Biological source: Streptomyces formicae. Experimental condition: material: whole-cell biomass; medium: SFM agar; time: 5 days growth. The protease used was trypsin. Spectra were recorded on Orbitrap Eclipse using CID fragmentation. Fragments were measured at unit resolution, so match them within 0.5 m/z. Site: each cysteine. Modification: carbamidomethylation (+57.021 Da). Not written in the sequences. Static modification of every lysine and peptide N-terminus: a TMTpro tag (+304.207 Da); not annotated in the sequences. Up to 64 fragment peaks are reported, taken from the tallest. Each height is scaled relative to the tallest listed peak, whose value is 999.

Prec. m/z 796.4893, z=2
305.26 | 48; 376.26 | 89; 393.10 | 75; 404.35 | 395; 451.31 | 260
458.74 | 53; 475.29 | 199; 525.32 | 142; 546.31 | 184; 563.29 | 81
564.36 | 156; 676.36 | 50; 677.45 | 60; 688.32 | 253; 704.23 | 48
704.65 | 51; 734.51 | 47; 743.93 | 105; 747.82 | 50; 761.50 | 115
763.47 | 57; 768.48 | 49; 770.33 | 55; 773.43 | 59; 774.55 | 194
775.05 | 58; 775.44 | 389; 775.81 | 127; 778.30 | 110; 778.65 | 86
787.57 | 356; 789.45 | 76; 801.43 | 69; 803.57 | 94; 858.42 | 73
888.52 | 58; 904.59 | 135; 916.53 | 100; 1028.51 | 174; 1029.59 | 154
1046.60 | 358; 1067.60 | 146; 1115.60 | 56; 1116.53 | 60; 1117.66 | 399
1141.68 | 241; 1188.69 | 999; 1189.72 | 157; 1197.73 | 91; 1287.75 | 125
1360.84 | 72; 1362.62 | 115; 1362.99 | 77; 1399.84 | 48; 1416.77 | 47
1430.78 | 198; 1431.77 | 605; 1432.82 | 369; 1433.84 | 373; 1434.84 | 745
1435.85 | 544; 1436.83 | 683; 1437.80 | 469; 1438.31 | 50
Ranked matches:
#1 VAAGTVLLSVTTR, probability 0.99
Backbone bonds with an ion: 7 of 12 | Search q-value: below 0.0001 | Order taken from the database: G4-V6, V10-R13
Marked peaks:
563.29 → y5
789.45 → y7
1046.60 → y10
1117.66 → y11
1188.69 → y12
404.35 → b1
475.29 → b2
546.31 → b3
803.57 → b6
916.53 → b7
1116.53 → b9
1028.51 → y10-H2O
1197.73 → b10-H2O
1399.84 → b12-H2O
376.26 → a1
787.57 → precursor-H2O++
1189.72 → y12 M+1